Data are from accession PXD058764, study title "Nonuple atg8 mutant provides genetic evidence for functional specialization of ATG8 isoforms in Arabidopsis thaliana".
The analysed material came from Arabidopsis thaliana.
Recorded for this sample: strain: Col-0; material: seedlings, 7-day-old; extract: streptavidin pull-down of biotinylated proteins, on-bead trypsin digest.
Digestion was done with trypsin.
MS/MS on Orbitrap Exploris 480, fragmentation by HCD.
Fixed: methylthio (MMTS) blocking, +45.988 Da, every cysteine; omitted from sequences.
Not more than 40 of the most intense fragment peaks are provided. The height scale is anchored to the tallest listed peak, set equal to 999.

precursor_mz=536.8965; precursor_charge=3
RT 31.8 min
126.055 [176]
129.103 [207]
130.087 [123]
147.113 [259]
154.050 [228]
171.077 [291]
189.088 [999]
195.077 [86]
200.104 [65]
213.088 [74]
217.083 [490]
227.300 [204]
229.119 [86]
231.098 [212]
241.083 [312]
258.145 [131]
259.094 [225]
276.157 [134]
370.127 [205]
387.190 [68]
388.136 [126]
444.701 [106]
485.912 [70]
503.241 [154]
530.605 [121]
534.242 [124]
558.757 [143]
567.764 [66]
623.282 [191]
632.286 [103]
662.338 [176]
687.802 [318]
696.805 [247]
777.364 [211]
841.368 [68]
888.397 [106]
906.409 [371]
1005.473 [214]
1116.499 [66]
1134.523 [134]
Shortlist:
- SEEEEVEDKEEEK 0.99
Formula: C64H101N15O33
Matched intensity: 82%
Bond coverage: 10 of 12
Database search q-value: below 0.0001
Observed mass: 1607.668 Da
Labelled peaks: y1+ 147.113 | y2+ 276.157 | y4+ 534.242 | y5+ 662.338 | y6+ 777.364 | y7+ 906.409 | y8+ 1005.473 | y8++ 503.241 | y9+ 1134.523 | y9++ 567.764 | y10++ 632.286 | y11++ 696.805 | b2+ 217.083 | y1-H2O+ 129.103 | y1-NH3+ 130.087 | y2-H2O+ 258.145 | y3-H2O+ 387.190 | y7-H2O+ 888.397 | y7-H2O++ 444.701 | y9-H2O+ 1116.499 | y9-H2O++ 558.757 | y10-H2O++ 623.282 | y11-H2O++ 687.802 | a2+ 189.088 | int(EV) 229.119 | int(EE-CO) 231.098 | int(EE-H2O) 241.083 | int(EE) 259.094 | int(EEE-H2O) 370.127 | int(EEE) 388.136